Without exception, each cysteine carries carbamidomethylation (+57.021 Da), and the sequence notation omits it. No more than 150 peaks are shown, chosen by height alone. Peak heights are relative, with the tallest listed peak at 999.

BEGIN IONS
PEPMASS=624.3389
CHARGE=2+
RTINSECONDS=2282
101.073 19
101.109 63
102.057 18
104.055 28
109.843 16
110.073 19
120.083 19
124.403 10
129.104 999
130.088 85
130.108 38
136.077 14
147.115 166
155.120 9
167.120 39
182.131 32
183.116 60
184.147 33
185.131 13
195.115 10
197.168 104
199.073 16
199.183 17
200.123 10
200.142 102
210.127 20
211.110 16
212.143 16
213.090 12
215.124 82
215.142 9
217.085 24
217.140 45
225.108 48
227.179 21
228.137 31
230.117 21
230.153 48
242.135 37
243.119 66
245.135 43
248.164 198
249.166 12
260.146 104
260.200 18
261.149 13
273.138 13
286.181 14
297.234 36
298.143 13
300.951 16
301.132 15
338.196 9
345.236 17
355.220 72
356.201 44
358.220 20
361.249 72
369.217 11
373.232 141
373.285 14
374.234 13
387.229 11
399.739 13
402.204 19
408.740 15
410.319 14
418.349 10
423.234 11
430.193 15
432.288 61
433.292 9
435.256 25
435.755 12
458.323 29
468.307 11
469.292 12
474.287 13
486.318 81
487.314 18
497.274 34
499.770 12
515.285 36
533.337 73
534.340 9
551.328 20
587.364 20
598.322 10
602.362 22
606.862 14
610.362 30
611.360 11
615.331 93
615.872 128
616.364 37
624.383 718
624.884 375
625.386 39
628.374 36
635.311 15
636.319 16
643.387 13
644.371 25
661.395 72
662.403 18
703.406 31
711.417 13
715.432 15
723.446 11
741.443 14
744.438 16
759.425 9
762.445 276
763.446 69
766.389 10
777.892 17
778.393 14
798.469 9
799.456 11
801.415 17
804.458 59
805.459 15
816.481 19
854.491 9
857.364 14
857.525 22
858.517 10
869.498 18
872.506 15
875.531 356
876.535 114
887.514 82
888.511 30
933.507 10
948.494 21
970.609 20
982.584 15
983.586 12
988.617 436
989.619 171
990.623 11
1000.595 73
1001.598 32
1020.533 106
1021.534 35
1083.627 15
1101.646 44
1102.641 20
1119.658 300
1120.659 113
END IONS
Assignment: QVSETTNDLLK
Estimated probability: 90%
Modified residues: none
Elemental formula: C52H90N14O21
Theoretical neutral mass: 1246.6405 Da
Mass error: +18.2 ppm
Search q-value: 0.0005
Observed mass: 1246.663 Da
Stretches of unproven order: Q1-V2, N7-D8
Labelled peaks: y1+ = 147.12, y2+ = 260.20, y3+ = 373.29, y5+ = 602.36, y6+ = 703.41, y7+ = 804.46, y8+ = 933.51, y9+ = 1020.53, b2+ = 228.14, y1-H2O+ = 129.10, y1-NH3+ = 130.09, b2-H2O+ = 210.13, b2-NH3+ = 211.11, b3-NH3+ = 298.14, a1+ = 101.07, a2+ = 200.14, p-H2O++ = 615.33, imm(K) = 101.11, imm(E) = 102.06, y1-H2O+ 13C = 130.11, y7+ 13C = 805.46, y9+ 13C = 1021.53
Looks chimeric with: KMILTQTALTK, 2+, precursor 624.38. Ions: y2+ = 248.16, b2+ = 260.15, y3+ = 361.25, b3+ = 373.23, y4+ = 432.29, b4+ = 486.32, y5+ = 533.34, b5+ = 587.36, y6+ = 661.40, y7+ = 762.45, y8+ = 875.53, b8+ = 887.51, y9+ = 988.62, b9+ = 1000.60, b10+ = 1101.65, y10+ = 1119.66

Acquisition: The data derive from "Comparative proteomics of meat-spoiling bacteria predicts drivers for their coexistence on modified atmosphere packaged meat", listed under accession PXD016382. Sample conditions: material: bacterial cells; medium: meat simulation medium; time: exponential growth phase. Digest: trypsin. The fragmentation method was HCD, and the measurements were made on Q Exactive HF-X.